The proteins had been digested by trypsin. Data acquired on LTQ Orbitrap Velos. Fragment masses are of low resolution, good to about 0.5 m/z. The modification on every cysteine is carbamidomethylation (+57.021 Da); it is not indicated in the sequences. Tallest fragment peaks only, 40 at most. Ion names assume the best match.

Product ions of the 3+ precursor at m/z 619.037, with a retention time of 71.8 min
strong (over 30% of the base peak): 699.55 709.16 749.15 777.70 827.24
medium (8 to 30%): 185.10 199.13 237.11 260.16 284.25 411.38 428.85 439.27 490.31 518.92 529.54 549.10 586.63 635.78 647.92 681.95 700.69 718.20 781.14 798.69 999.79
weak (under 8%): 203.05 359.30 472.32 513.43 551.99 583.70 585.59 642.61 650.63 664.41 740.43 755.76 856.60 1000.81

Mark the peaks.
- y2 +LK, 260.16
- y3 +V, 359.30
- y5 +AV, 529.54
- y6 +I, 642.61
- y7 +L, 755.76
- y9 +PF, 999.79
- y11^2 +NR, 635.78
- y12^2 +F, 709.16
- y13^2 +H, 777.70
- y13^3, 518.92
- y14^2 +V, 827.24
- y14^3, 551.99
- y15^3 +T, 585.59
- b2 +TT, 203.05
- b4 +VH, 439.27
- b5 +F, 586.63
- b7 +NR, 856.60
- b7^2, 428.85
- b12^2, 699.55
- b13^2 +V, 749.15
- b14^2 +V, 798.69
- b2-H2O, 185.10
- b3-H2O, 284.25
- a4, 411.38
- y9 M+1, 1000.81

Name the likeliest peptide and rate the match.
TTVHFNRPFLIAVVLK - confident

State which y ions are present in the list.
y2, y3, y5, y6, y7, y9, y11, y12, y13, y14 and y15.

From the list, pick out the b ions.
b2, b4, b5, b7, b12, b13 and b14.